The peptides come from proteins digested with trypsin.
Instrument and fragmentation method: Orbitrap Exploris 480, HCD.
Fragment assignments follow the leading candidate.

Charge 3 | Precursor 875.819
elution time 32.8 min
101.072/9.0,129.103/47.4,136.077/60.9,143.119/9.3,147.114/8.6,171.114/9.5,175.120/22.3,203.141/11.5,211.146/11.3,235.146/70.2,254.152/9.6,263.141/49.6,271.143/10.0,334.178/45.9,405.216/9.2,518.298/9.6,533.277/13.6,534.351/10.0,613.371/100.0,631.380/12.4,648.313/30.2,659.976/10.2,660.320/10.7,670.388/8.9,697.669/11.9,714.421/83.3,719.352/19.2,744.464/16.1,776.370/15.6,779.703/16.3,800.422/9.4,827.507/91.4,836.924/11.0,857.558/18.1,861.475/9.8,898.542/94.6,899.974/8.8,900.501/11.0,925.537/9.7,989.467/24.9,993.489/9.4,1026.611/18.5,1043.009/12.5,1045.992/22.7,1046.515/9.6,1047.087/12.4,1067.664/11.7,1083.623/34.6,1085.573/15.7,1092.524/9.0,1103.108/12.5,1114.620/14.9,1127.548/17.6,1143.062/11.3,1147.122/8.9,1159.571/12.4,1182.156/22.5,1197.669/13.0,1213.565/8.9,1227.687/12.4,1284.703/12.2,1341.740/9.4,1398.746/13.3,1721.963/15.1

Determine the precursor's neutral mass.
2624.435 Da, where the mass equals 3 times (m/z − 1.00728).

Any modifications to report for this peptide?
No, there is none to report.

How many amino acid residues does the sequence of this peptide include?
24 residues long.

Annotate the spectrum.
{"613.371": "y5+", "898.542": "y8+", "827.507": "y7+", "714.421": "y6+", "235.146": "a2+", "136.077": "immonium Y", "263.141": "b2+", "334.178": "b3+", "1083.623": "y10+", "1182.156": "y22++", "175.120": "y1+", "1026.611": "y9+", "776.370": "b7+", "1721.963": "y16+", "1114.620": "b10+", "533.277": "b5+", "1398.746": "y13+", "1197.669": "y11+", "1047.087": "y19++", "1227.687": "b11+", "1284.703": "y12+", "211.146": "int. PI", "271.143": "int. AAQ", "925.537": "y17++", "171.114": "int. VA", "800.422": "b15++", "1341.740": "b12+", "143.119": "int. VA-CO", "405.216": "b4+", "101.072": "immonium Q", "899.974": "b17++"}

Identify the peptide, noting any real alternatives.
YVAAQGWKPIINSNGQALTPELVR
Certainty: high, 99%

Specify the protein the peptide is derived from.
Radical SAM protein (C3Y92_18835, A0A4P6HPF7, Solidesulfovibrio carbinolicus), residues 89 to 112.

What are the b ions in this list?
b2, b3, b4, b5, b7, b10, b11, b12, b15 and b17.

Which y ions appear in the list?
y1, y5, y6, y7, y8, y9, y10, y11, y12, y13, y16, y17, y19 and y22.

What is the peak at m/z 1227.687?
Ion: b11+. m/z: 1227.687. Corresponds to the first 11 residues (YVAAQGWKPII), charge 1+.